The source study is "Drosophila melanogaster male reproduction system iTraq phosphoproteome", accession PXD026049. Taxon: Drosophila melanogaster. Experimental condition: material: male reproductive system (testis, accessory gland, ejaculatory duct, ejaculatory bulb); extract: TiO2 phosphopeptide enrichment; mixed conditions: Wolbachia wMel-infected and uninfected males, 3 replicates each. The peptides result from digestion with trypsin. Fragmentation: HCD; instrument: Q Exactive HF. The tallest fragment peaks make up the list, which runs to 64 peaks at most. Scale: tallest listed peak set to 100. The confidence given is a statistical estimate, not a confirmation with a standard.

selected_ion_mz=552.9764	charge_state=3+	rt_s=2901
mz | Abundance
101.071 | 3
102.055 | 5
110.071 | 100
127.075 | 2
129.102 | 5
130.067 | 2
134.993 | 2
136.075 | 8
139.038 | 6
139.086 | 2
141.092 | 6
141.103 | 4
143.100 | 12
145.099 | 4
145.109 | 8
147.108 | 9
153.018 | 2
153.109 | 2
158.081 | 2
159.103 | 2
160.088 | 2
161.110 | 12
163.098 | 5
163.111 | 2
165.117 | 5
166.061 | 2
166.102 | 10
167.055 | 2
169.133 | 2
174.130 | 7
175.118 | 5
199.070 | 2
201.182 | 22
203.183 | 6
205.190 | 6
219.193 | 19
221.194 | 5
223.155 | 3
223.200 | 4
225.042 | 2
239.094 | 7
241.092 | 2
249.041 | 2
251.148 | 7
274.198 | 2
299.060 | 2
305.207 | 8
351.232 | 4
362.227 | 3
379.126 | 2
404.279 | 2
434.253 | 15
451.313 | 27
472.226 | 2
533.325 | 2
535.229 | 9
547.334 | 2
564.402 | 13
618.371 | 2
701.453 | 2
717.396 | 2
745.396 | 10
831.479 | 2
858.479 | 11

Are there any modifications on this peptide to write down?
Yes, this peptide carries an iTRAQ 8-plex tag on the N-terminus, phosphorylation on S3 and an iTRAQ 8-plex tag on K8.

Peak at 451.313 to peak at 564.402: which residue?
Here the gap is 113.089, a match for leucine or isoleucine (L/I) with its residue mass of 113.084.

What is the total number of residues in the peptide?
Residue count: 8.

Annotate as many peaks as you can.
- 451.313: y1
- 564.402: y2
- 701.453: y3
- 351.232: y3^2
- 434.253: b1
- 547.334: b2
- 745.396: b4-H3PO4
- 858.479: b5-H3PO4
- 223.155: int. LH-CO
- 251.148: int. LH
- 102.055: imm E
- 110.071: imm H

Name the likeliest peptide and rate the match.
  (+304.21)-EIS(+79.97)ELHLK(+304.21) - confident, 99%

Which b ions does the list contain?
b1 and b2.

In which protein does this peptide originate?
Sarcolemmal membrane-associated protein (CG17494-RB, B5RJH6), residues 886 to 893 (shared; other genes: 1).